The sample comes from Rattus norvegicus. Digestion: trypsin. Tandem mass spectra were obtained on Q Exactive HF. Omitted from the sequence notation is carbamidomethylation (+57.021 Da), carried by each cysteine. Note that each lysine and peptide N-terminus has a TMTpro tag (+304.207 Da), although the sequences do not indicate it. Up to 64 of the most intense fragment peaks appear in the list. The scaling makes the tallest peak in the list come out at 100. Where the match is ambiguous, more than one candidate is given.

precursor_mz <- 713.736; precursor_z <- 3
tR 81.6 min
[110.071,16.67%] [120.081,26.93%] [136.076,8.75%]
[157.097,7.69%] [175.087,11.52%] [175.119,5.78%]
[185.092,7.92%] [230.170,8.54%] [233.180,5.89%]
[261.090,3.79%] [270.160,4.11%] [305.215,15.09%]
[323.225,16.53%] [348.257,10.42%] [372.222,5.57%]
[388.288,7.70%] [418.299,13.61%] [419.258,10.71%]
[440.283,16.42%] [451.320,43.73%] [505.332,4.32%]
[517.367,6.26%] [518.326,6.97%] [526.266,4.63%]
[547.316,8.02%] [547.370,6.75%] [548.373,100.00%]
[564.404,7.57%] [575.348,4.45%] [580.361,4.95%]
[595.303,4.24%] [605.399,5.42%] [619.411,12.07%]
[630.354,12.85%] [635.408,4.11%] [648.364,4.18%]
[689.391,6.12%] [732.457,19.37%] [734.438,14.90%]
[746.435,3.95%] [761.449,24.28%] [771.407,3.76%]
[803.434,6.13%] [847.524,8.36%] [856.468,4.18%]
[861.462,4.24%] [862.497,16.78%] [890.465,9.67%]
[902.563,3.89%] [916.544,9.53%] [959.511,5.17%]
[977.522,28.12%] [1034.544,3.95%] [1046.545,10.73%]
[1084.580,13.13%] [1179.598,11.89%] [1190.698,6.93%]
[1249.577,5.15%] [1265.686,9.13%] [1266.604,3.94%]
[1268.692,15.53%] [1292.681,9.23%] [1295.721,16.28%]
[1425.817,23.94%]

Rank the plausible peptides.
NQTLTDW(+15.99)LLDAPK
Probability: 90%

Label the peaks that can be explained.
305.215 [whole tag] | 419.258 [b1] | 451.320 [y1] | 547.316 [b2] | 548.373 [y2] | 619.411 [y3] | 630.354 [b3-H2O] | 648.364 [b3] | 734.438 [y4] | 761.449 [b4] | 847.524 [y5] | 862.497 [b5] | 959.511 [b6-H2O] | 977.522 [b6] | 1179.598 [b7] | 1292.681 [b8]

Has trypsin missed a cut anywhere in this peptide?
No, none.

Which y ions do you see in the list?
y1, y2, y3, y4 and y5.